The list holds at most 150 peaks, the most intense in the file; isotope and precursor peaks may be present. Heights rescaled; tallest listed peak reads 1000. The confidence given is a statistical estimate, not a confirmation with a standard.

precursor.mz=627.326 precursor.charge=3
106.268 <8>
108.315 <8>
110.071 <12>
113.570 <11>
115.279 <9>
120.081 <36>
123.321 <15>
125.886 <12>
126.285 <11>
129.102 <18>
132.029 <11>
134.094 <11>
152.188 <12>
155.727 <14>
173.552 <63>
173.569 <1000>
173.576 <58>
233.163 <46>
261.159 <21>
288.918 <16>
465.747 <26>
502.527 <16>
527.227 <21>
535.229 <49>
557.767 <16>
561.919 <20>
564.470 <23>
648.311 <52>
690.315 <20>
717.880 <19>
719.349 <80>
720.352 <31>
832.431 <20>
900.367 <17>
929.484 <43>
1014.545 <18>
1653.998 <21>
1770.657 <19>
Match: unassigned
Measured neutral mass: 1878.956 Da

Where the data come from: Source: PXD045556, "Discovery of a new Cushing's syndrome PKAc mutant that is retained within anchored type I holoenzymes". The study's record names Escherichia coli and Homo sapiens. Experimental condition: material: purified recombinant PKA catalytic subunit; genotype: PKAc W196G; method: nano-LC C18, Orbitrap Fusion, HCD DDA.